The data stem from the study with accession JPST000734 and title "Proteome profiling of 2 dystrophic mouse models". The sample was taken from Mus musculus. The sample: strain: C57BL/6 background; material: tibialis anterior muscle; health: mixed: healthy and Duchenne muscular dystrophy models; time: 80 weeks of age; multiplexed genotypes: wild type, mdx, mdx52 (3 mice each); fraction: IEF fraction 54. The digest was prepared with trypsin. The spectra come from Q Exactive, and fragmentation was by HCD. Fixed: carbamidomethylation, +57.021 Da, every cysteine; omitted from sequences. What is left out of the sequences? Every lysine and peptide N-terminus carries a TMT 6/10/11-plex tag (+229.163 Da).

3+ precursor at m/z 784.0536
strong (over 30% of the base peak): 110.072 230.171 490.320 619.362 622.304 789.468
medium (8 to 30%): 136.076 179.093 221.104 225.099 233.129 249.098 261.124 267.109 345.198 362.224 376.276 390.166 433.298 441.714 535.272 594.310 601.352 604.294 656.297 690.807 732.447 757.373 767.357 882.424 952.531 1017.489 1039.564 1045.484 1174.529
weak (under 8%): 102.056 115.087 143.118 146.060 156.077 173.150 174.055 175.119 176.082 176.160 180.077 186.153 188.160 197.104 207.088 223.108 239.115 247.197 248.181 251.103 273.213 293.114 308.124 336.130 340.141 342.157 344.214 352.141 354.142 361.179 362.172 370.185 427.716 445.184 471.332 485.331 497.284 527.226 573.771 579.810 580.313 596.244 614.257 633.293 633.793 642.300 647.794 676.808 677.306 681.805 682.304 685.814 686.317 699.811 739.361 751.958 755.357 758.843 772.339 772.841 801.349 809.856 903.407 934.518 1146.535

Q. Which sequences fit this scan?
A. DW(kyn)SYPYEHSYGLEGGK, 0.90

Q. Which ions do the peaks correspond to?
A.
| m/z | ion |
|---|---|
| 376.276 | y1 |
| 433.298 | y2 |
| 490.320 | y3 |
| 619.362 | y4 |
| 732.447 | y5 |
| 789.468 | y6 |
| 952.531 | y7 |
| 1039.564 | y8 |
| 345.198 | b1 |
| 535.272 | b2 |
| 622.304 | b3 |
| 882.424 | b5 |
| 1045.484 | b6 |
| 1174.529 | b7 |
| 656.297 | b8++ |
| 699.811 | b9++ |
| 809.856 | b11++ |
| 601.352 | y4-H2O |
| 934.518 | y7-H2O |
| 579.810 | y9-H2O++ |
| 604.294 | b3-H2O |
| 767.357 | b4-H2O |
| 690.807 | b9-H2O++ |
| 772.339 | b10-H2O++ |
| 594.310 | a3 |
| 1017.489 | a6 |
| 1146.535 | a7 |
| 197.104 | internal-HS-CO |
| 207.088 | internal-HS-H2O |
| 223.108 | internal-SY-CO |
| 225.099 | internal-HS |
| 233.129 | internal-YP-CO |
| 239.115 | internal-EH-CO |
| 249.098 | internal-EH-H2O |
| 251.103 | internal-SY |
| 261.124 | internal-YP |
| 267.109 | internal-EH |
| 293.114 | internal-YE |
| 308.124 | internal-SYG |
| 336.130 | internal-EHS-H2O |
| 354.142 | internal-EHS |
| 390.166 | internal-PYE |
| 445.184 | internal-HSYG |
| 527.226 | internal-PYEH |
| 614.257 | internal-PYEHS |
| 102.056 | immonium E |
| 110.072 | immonium H |
| 136.076 | immonium Y |
| 230.171 | tag ion |
| 580.313 | y9-H2O++ isotope |
| 772.841 | b10-H2O++ isotope |

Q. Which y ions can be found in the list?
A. y1, y2, y3, y4, y5, y6, y7 and y8.

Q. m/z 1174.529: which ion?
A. The peak at m/z 1174.529 is assigned to b7, which represents the first 7 residues (DWSYPYE), charge 1+.

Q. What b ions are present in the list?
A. b1, b2, b3, b5, b6, b7, b8, b9 and b11.

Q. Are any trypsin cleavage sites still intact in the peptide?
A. There are none.